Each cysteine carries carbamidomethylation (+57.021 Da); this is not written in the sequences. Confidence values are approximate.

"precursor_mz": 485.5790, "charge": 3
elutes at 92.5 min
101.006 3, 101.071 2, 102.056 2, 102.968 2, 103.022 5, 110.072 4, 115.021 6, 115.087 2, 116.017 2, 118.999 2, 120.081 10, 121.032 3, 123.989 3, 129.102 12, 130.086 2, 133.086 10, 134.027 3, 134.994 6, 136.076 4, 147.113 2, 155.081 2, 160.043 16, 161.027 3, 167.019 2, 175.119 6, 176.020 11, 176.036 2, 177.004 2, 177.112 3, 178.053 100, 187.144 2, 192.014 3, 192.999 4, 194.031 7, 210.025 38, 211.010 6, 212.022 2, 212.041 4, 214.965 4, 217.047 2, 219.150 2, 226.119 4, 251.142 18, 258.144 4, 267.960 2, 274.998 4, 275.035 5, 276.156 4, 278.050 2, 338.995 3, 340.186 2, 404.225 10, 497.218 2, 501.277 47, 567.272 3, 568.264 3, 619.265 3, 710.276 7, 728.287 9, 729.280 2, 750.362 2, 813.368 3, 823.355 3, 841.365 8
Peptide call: EMVHACLLPGATR (confidence 99%)
Modified residues: only the fixed ones
Formula: C61H103N19O18S2
Explained intensity: 26%
Measured neutral mass: 1453.715 Da
Stretches of unproven order: E1-H4, A5-C6, G10-T12
Marked peaks: 501.277 [y5] | 251.142 [y5^2] | 404.225 [y4] | 728.287 [b6] | 841.365 [b7] | 710.276 [b6-H2O] | 175.119 [y1] | 110.072 [H immonium] | 226.119 [internal PGA] | 823.355 [b7-H2O] | 102.056 [a1] | 497.218 [b4]

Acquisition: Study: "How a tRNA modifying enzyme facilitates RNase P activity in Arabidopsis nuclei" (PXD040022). Source species: Nicotiana benthamiana. The sample: material: leaves; extract: immunoprecipitation. Enzyme used for proteolysis: trypsin. Source instrument: Q Exactive.